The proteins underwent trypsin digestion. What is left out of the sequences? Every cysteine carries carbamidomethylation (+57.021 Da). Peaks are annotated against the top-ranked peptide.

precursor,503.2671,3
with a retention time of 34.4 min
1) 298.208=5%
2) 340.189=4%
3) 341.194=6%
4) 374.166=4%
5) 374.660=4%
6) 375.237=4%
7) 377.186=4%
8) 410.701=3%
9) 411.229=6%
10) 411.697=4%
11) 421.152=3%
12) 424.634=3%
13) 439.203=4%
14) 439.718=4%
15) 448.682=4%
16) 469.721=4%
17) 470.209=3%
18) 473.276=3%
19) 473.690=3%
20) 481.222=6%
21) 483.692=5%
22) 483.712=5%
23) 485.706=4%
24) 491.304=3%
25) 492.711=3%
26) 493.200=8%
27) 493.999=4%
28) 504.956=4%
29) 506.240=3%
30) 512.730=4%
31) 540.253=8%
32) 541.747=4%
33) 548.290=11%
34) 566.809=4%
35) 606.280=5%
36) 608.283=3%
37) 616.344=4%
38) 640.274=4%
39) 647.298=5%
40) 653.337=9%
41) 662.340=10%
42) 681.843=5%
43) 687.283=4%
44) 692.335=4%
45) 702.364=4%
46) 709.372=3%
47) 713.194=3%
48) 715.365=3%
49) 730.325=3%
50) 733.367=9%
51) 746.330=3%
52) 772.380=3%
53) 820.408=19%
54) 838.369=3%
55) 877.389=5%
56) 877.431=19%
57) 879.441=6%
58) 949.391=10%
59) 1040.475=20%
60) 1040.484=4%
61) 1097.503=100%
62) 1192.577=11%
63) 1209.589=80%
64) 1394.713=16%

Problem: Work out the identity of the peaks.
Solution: [(298.208, "b3"), (410.701, "y8++"), (411.229, "y4"), (540.253, "y11-H2O++"), (548.290, "y5"), (653.337, "b13++"), (662.340, "y13++"), (733.367, "y7"), (820.408, "y8"), (877.431, "y9"), (1040.484, "y10"), (1097.503, "y11"), (1192.577, "y12-H2O"), (1394.713, "y14")]

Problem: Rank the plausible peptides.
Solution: IAIIGYGSQGHAHAL (firm, 99%)

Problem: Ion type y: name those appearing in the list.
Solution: y4, y5, y7, y8, y9, y10, y11, y13 and y14.

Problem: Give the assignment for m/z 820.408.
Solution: Identity of m/z 820.408: y8 - the last 8 residues (SQGHAHAL), charge 1+.

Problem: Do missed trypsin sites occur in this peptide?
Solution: Zero.

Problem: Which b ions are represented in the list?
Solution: b3 and b13.